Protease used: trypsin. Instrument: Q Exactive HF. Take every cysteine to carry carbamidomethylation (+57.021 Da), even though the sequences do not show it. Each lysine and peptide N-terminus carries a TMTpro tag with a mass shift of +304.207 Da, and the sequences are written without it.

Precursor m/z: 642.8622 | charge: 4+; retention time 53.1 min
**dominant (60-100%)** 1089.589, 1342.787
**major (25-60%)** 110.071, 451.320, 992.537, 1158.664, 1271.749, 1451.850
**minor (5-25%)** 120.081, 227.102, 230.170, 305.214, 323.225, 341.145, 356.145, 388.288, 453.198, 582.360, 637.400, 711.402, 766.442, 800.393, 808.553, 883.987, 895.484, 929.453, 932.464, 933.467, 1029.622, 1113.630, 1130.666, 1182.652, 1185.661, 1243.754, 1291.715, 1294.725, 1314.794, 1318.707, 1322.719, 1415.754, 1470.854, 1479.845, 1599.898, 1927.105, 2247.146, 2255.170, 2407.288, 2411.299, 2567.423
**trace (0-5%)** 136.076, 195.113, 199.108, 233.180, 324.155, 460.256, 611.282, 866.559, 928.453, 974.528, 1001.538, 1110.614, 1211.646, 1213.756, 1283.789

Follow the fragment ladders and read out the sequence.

With a charge of 4+, the precursor at m/z 642.8622 amounts to 2567.420 Da as a neutral molecule.

y ladder as read from the C-terminus, with water plus a proton (19.018) as the base:
y1 451.320: +432.302 = K(+304.21)
y2 637.400: +186.080 = W
y3 766.442: +129.042 = E
y4 895.484: +129.042 = E
y5 992.537: +97.053 = P
y6 1089.589: +97.052 = P
Last y -> MH+ (whole peptide): 1478.84 = an unread stretch

Start at 1.007 (a proton) and follow the b series from the N-terminus:
b2 866.559: +865.552 = a mass that would fit E + K(+304.21), after taking off the terminal +304.21
b3 1029.622: +163.063 = Y
b4 1158.664: +129.042 = E
b5 1271.749: +113.085 = L/I
b6 1342.787: +71.038 = A
b7 1479.845: +137.058 = H

The steps fix (865.552 Da)YELAHPPEEWK, where a mass stands for residues that they leave open. Any L could be I.

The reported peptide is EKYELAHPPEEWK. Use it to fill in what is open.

865.552: (+304.21)-EK(+304.21), 865.552 by calculation
Whole peptide: calculated 2567.421 Da, measured 2567.420.

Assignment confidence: near certain
Annotated peaks: 1342.787 (b6), 1089.589 (y6), 110.071 (Imm-H), 1271.749 (b5), 1158.664 (b4), 992.537 (y5), 451.320 (y1), 1451.850 (a7), 1479.845 (b7), 637.400 (y2), 766.442 (y3), 1314.794 (a6), 895.484 (y4), 305.214 (intact tag), 1243.754 (a5), 227.102 (internal PE), 1130.666 (a4), 356.145 (internal PEE), 453.198 (internal PPEE), 1029.622 (b3), 324.155 (internal PPE), 199.108 (internal PE-CO), 136.076 (Imm-Y), 866.559 (b2), 195.113 (internal PP), 974.528 (y5-H2O)